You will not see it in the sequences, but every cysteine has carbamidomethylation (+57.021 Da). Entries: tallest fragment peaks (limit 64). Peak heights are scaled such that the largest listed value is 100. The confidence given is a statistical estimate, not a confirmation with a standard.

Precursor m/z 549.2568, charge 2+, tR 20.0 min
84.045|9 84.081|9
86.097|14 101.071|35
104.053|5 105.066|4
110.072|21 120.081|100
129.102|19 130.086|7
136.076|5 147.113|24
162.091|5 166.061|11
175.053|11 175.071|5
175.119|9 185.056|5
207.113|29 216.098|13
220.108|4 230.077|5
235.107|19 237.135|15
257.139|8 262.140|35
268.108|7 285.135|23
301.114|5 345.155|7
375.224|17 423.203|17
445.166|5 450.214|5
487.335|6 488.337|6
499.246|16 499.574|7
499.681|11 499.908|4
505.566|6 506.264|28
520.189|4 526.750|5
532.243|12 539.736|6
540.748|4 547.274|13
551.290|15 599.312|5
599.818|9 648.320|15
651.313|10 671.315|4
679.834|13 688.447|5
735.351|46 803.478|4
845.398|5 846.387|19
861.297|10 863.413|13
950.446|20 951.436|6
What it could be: {"FSQSTGDIDK": "99%"}
Modifications: none
Calculated monoisotopic mass: 1096.5037 Da
Explained intensity: 58%
Bond coverage: 8 of 9
Measured neutral mass: 1096.499 Da
Stretches of unproven order: G6-D7
What each peak is:
120.081,F immonium
735.351,y7
101.071,Q immonium
262.140,y2
207.113,a2
147.113,y1
950.446,y9
235.107,b2
129.102,y1-H2O
846.387,y8-NH3
423.203,y8-H2O^2
375.224,y3
648.320,y6
86.097,L/I immonium
216.098,int. SQ
863.413,y8
547.274,y5
84.081,K-NH3 immonium
84.045,Q-NH3 immonium
130.086,y1-NH3
345.155,b3-H2O
845.398,y8-H2O
540.748,p-NH3^2

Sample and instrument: The biological source of the sample is Homo sapiens. Proteins were cut into peptides with trypsin. The fragments were produced by HCD.